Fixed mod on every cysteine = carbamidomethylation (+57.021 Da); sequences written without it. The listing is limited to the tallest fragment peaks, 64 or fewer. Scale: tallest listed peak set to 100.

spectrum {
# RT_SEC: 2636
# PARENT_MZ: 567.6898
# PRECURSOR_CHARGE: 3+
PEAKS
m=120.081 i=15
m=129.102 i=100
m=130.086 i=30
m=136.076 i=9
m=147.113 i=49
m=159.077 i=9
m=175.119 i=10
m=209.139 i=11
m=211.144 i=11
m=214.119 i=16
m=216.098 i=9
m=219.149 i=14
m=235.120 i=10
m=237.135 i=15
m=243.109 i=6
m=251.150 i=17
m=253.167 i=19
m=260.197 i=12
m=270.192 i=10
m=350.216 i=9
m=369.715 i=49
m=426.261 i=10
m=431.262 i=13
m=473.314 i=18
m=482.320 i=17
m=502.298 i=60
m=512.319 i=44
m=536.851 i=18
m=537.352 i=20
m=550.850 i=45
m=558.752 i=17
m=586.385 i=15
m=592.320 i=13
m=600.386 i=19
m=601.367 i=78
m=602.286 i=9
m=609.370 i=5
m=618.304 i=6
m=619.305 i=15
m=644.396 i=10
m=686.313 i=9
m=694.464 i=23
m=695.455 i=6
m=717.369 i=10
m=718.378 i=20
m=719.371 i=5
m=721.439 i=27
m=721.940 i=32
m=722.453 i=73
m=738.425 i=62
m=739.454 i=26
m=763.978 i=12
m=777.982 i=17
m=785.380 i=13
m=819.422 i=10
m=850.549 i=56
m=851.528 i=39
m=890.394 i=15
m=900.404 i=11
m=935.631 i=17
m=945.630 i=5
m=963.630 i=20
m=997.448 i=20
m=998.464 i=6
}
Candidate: LRLEPLKLHVAGNLK - 0.99
Formula: C78H137N23O19; Matched intensity: 69%; Cleavages seen: 11 of 14; Source protein: Apolipoprotein B-100 (APOB, P04114); Measured neutral mass: 1700.048 Da
Annotated peaks: 129.102 -> y1-H2O, 130.086 -> y1-NH3, 147.113 -> y1, 209.139 -> internal HV-CO, 211.144 -> internal PL, 237.135 -> internal HV, 243.109 -> internal AGN, 251.150 -> internal LH, 253.167 -> b2-NH3, 260.197 -> y2, 270.192 -> b2, 350.216 -> internal LHV, 369.715 -> y7++, 426.261 -> y8++, 431.262 -> y4, 473.314 -> b8-H2O++, 482.320 -> b8++, 502.298 -> y5, 512.319 -> b4, 550.850 -> b9++, 600.386 -> b10++, 601.367 -> y6, 609.370 -> b5, 694.464 -> a6, 721.439 -> b13++, 721.940 -> b13++ M+1, 722.453 -> b6, 738.425 -> y7, 777.982 -> b14++, 850.549 -> b7, 945.630 -> b8-H2O, 963.630 -> b8

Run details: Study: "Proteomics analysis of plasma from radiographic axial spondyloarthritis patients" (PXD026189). Sample origin: Homo sapiens. Sample details: material: depleted plasma; time: baseline; treatment: none (pre-treatment); clinical group: axial spondyloarthritis, responder. Proteins were digested with trypsin. The peptides were measured on Q Exactive HF.